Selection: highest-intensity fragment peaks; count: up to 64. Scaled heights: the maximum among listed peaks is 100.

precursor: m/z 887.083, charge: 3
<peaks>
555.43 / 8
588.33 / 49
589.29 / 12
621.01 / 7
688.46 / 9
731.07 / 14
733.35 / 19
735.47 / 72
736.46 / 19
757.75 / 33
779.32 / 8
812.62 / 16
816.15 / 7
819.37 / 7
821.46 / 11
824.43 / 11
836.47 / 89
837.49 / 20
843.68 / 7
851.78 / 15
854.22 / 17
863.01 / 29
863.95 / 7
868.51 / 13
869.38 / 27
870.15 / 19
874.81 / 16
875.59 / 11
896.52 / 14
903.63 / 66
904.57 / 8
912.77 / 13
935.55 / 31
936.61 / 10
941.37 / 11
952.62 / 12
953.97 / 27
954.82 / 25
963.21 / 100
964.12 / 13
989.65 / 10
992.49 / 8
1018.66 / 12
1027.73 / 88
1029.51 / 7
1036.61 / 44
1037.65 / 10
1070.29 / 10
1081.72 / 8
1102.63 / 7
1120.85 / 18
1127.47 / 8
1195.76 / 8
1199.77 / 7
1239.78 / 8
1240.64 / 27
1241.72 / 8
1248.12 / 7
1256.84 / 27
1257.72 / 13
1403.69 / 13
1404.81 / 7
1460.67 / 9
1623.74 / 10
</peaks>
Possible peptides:
1) VAANM(ox)TEYSSGLYGYTVTFPASWK (secure, 99%)
Molecular formula: C122H175N27O38S; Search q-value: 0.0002; Observed mass: 2658.227 Da; Order taken from the database: V1-E7, S9-G11, P20-A21, S22-K24
Labelled peaks:
* 588.33 = y5
* 735.47 = y6
* 836.47 = y7
* 935.55 = y8
* 1036.61 = y9
* 1199.77 = y10
* 1256.84 = y11
* 733.35 = b7
* 896.52 = b8
* 1127.47 = b11
* 1240.64 = b12
* 621.01 = b12 2+
* 1403.69 = b13
* 1460.67 = b14
* 731.07 = b14 2+
* 1623.74 = b15
* 812.62 = b15 2+
* 863.01 = b16 2+
* 912.77 = b17 2+
* 963.21 = b18 2+
* 1120.85 = b21 2+
* 819.37 = y7-NH3
* 1018.66 = y9-H2O
* 903.63 = b17-H2O 2+
* 953.97 = b18-H2O 2+
* 1027.73 = b19-H2O 2+
* 1248.12 = b23-H2O 2+
* 589.29 = y5 M+1
* 736.46 = y6 M+1
* 837.49 = y7 M+1
* 936.61 = y8 M+1
* 1037.65 = y9 M+1
* 1241.72 = b12 M+1
* 1257.72 = y11 M+1
* 1404.81 = b13 M+1

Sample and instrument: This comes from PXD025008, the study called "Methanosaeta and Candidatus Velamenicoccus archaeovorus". Digestion of the proteins employed trypsin. Run on LTQ Orbitrap Velos, fragmented with CID. Expect fragment mass errors of up to 0.5 m/z.